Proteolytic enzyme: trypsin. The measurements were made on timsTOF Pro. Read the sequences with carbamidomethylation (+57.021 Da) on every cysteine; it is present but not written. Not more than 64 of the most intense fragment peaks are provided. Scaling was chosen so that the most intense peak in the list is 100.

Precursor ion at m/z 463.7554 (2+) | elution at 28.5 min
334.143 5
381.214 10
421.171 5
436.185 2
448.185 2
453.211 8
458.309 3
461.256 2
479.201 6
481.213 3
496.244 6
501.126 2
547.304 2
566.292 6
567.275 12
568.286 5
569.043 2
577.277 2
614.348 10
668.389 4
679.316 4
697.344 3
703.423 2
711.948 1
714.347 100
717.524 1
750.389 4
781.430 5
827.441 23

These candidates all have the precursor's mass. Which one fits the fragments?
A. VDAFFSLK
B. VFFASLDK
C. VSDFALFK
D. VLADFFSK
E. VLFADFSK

E, i.e. VLFADFSK. Matched b and y ion counts: 1 for A, 1 for B, 1 for C, 3 for D and 5 for E.

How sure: almost certain
Assigned peaks: 381.214 = y3; 496.244 = y4; 567.275 = y5; 714.347 = y6; 827.441 = y7; 334.143 = internal FAD; 421.171 = internal ADFS